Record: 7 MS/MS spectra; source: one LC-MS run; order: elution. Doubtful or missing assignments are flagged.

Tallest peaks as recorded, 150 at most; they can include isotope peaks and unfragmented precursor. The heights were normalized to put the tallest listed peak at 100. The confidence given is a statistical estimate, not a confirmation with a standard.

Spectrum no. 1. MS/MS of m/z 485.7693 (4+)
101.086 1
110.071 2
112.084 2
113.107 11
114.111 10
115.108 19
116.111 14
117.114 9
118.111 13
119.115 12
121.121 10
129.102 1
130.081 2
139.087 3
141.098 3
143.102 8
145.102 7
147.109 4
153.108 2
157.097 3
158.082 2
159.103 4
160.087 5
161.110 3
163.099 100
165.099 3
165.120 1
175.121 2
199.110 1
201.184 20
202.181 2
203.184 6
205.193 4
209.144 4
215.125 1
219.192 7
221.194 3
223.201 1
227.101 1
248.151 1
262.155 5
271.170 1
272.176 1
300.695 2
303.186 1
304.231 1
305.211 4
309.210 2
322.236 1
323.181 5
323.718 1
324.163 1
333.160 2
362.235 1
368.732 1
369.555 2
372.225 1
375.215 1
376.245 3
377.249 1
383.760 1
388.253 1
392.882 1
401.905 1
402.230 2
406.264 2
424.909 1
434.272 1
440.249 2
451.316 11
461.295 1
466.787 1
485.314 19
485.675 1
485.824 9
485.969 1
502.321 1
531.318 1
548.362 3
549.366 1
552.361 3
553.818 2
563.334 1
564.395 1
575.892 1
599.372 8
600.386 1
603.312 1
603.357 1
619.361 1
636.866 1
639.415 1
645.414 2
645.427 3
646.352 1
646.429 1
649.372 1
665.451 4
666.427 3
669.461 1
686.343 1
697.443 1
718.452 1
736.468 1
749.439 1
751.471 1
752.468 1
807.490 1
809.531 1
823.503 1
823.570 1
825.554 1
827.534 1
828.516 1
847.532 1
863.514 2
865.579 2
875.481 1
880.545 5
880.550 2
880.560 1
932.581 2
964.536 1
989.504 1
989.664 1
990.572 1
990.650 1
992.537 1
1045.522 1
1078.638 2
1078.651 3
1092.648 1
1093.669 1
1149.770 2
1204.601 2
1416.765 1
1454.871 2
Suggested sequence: no confident match

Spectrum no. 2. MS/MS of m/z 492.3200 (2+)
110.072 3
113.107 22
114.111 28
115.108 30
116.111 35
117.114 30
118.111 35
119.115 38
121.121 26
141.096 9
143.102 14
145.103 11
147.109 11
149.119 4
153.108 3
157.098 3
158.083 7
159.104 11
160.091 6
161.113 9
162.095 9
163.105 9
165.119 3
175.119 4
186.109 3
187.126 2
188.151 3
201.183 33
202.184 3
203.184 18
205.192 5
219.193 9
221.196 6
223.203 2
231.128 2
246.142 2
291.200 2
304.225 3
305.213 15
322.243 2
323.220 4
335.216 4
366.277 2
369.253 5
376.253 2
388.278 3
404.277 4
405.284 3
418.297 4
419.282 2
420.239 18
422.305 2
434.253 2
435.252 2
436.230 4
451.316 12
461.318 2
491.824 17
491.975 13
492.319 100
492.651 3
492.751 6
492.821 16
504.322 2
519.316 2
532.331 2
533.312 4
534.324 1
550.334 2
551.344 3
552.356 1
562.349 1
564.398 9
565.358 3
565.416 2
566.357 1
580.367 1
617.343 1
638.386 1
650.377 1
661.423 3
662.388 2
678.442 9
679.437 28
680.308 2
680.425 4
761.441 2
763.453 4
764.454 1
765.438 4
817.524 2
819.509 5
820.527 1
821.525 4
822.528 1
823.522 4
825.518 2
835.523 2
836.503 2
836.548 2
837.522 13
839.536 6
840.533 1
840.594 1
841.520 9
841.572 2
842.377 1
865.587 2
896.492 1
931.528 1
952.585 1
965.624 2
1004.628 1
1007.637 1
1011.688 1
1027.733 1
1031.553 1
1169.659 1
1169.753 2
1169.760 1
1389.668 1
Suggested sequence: not identified

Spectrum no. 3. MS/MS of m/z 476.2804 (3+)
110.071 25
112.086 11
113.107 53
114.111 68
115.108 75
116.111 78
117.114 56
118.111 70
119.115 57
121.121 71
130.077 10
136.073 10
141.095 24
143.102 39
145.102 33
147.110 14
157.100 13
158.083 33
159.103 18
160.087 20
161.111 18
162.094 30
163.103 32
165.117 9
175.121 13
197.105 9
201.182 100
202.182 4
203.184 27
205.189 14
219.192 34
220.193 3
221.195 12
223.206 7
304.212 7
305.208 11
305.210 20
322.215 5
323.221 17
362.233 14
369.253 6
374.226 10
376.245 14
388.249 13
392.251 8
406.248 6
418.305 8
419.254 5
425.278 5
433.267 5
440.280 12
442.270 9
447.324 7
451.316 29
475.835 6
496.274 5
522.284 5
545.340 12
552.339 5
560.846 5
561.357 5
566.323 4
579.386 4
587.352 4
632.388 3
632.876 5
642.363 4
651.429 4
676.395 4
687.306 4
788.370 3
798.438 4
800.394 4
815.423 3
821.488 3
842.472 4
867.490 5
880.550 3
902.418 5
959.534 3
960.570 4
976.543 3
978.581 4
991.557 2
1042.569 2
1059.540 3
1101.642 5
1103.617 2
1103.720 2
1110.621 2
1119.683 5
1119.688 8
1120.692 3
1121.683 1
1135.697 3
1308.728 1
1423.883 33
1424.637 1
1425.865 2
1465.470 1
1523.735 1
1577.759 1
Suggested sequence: no confident match

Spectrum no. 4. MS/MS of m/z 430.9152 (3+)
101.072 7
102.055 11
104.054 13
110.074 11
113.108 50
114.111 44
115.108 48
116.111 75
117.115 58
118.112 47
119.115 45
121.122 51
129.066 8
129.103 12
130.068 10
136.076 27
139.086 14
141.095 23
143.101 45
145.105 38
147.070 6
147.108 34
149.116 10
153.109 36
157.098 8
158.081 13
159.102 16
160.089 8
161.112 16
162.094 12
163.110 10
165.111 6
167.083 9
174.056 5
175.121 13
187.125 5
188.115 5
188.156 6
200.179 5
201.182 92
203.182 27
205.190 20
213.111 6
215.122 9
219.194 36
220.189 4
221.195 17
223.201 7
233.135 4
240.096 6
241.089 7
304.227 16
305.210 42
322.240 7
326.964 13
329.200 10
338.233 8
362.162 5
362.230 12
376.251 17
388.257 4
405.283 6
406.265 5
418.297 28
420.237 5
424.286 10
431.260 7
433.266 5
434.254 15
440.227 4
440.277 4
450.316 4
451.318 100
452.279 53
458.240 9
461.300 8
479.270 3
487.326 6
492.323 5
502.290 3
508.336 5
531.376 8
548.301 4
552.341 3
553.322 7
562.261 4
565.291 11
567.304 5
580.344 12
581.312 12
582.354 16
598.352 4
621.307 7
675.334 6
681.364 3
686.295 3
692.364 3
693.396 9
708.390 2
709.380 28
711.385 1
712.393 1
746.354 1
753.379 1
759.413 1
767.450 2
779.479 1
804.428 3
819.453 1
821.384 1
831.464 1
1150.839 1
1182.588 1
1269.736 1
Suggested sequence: no reliable match

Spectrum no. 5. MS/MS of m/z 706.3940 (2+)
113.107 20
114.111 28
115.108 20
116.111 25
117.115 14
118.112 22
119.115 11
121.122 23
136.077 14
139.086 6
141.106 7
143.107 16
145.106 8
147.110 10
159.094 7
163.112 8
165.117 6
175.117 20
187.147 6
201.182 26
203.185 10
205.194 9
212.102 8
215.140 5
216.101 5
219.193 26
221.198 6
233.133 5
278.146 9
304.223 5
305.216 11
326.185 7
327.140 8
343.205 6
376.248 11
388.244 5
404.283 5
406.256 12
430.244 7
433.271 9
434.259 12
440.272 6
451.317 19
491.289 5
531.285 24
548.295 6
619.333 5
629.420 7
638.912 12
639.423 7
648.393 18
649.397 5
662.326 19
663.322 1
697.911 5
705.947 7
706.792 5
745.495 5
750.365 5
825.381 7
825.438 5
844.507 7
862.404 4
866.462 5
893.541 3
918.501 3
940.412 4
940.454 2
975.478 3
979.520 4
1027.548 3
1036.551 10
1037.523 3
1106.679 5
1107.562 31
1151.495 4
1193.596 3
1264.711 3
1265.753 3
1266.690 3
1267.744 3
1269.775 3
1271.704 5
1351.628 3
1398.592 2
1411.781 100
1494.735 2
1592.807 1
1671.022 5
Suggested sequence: unknown

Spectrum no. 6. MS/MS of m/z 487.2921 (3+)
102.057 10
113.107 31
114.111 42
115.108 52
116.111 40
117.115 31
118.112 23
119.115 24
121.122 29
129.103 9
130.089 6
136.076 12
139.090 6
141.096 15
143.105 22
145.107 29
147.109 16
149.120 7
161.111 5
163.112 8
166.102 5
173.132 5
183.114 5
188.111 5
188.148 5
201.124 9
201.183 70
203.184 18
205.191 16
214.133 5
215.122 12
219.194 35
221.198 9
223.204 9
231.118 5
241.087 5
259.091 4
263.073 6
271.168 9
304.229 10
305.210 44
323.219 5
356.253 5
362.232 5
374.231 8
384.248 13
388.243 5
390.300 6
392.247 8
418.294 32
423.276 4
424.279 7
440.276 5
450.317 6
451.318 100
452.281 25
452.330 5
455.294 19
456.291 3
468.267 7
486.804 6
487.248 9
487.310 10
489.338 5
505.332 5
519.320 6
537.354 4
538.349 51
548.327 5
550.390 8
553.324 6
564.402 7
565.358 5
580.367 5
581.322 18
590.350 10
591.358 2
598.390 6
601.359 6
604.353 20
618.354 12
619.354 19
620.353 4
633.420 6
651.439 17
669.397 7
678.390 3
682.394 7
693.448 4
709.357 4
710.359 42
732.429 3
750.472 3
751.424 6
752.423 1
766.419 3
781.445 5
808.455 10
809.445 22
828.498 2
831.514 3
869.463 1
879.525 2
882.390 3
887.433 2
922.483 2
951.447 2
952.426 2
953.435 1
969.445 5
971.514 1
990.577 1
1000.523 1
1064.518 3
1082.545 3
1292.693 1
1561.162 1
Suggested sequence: (+304.21)-FEEVLSK(+304.21), probability 0.85
Labelled peaks:
ion	m/z
y1	451.318
y2	538.349
y3	651.439
y5++	440.276
b1	452.281
b2	581.322
b3	710.359
y3-H2O	633.420
y6-H2O	990.577
a2	553.324
tag ion	305.210
reporter ion	113.107
reporter ion	114.111
reporter ion	115.108
reporter ion	116.111
reporter ion	117.115
reporter ion	118.112
reporter ion	119.115
reporter ion	121.122

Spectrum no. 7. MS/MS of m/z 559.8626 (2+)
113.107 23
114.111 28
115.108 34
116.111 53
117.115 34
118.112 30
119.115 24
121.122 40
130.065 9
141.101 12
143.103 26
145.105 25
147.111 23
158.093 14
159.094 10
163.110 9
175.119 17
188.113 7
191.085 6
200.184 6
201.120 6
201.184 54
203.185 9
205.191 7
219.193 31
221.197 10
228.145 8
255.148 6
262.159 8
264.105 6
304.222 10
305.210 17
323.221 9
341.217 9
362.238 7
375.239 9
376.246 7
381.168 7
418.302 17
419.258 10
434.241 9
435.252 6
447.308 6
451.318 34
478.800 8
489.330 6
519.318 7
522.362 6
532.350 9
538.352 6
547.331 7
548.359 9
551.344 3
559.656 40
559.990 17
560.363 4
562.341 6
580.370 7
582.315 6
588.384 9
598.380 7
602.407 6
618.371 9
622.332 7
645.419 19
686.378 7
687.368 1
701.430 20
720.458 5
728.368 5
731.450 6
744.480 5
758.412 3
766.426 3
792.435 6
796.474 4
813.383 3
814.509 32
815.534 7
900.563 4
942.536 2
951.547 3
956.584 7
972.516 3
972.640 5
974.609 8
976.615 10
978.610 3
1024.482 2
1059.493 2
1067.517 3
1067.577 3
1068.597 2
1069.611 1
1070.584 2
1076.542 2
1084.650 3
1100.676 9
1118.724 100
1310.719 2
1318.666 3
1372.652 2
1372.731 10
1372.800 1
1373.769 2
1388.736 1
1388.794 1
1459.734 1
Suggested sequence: unassigned

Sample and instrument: The sample under study is from Homo sapiens. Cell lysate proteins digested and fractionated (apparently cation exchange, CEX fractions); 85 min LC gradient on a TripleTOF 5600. Proteolytic enzyme: trypsin. The measurements were made on TripleTOF 5600.